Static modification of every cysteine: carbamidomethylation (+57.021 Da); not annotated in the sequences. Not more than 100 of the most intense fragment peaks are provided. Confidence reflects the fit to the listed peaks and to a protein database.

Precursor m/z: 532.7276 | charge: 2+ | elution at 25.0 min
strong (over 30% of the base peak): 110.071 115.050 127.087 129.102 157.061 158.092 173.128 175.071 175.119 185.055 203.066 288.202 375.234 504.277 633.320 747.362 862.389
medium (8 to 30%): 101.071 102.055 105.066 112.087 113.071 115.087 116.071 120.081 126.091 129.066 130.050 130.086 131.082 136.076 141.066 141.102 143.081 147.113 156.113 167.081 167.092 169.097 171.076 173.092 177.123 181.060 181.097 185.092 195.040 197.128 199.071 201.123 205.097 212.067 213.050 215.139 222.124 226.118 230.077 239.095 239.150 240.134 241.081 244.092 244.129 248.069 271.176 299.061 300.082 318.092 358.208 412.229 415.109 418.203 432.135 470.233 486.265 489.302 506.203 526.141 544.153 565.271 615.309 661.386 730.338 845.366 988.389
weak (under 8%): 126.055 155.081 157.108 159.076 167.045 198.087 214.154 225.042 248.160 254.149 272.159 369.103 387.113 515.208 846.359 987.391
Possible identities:
- SDDNEESLR	almost certain, 99%
Formula: C40H65N13O21
Theoretical neutral mass: 1063.4418 Da
Precursor mass error: -1.1 ppm
Bond coverage: 7 of 8
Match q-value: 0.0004
Protein match: UMP-CMP kinase (Bm3965, A0A7I4KHF0)
Taxon: Brugia malayi
Measured neutral mass: 1063.441 Da
Order not shown by the fragments: S1-D2
What each peak is:
102.055 imm. E
112.087 imm. R-NH3
157.108 y1-H2O
158.092 y1-NH3
175.071 a2
175.119 y1
185.055 b2-H2O
203.066 b2
244.129 y4-NH3++
271.176 y2-NH3
288.202 y2
300.082 b3-H2O
318.092 b3
358.208 y3-NH3
375.234 y3
415.109 b4-NH3
432.135 b4
486.265 y4-H2O
504.277 y4
544.153 b5-NH3
615.309 y5-H2O
633.320 y5
730.338 y6-NH3
747.362 y6
845.366 y7-NH3
862.389 y7

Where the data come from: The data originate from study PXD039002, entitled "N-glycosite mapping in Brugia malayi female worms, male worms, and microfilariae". The sample comes from Brugia malayi. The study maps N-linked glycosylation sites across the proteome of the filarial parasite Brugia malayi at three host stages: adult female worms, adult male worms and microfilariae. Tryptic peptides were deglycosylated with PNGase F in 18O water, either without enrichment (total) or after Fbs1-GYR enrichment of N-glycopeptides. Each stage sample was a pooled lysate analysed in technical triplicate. Sample details: material: microfilariae; time: microfilariae; treatment: PNGase F deglycosylation in 18O water; extract: total tryptic peptides (no enrichment). Digestion protease: trypsin. Instrument: Q Exactive (fragmentation by HCD).